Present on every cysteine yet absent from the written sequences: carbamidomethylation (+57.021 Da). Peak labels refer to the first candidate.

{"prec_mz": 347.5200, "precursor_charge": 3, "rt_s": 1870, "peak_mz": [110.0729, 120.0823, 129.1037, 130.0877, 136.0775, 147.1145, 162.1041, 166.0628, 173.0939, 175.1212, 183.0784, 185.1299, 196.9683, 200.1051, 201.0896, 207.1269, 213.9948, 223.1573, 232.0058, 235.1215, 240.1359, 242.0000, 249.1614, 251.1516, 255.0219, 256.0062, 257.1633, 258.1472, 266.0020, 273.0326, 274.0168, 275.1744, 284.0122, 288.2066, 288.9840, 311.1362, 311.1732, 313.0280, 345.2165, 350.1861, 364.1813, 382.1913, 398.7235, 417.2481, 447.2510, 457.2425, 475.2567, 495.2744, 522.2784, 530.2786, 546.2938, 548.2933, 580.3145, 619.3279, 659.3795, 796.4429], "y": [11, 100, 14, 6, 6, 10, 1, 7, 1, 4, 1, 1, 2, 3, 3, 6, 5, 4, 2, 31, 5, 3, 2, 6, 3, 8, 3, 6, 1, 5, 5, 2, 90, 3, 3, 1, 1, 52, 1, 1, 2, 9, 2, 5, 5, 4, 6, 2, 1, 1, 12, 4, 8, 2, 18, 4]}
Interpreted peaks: [(147.1145, "y1 +K"), (275.1744, "y2 +Q"), (475.2567, "y4 +EA"), (546.2938, "y5 +A"), (659.3795, "y6 +L"), (796.4429, "y7 +H"), (398.7235, "y7^2+"), (447.2510, "y8^2+ +P"), (382.1913, "b3 +FPH"), (495.2744, "b4 +L"), (129.1037, "y1-18"), (130.0877, "y1-17"), (257.1633, "y2-18"), (258.1472, "y2-17"), (457.2425, "y4-18"), (364.1813, "b3-18"), (173.0939, "internal-AE-28"), (183.0784, "internal-AE-18"), (185.1299, "internal-LA"), (200.1051, "internal-AQ"), (201.0896, "internal-AE"), (207.1269, "internal-PH-28"), (223.1573, "internal-HL-28"), (235.1215, "internal-PH"), (251.1516, "internal-HL"), (619.3279, "internal-PHLAEA"), (110.0729, "immonium H"), (120.0823, "immonium F")]
Leading candidate: FPHLAEAQK
Assignment confidence: 90%
Mods: none
Formula: C48H73N13O13
Monoisotopic mass: 1039.5451 Da
Mass error: -6.6 ppm
Precursor neutral mass: 1039.538 Da
Residues whose order the peaks leave open: E6-A7

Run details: Origin (species): Homo sapiens. The proteins underwent trypsin digestion. Fragmentation type: HCD.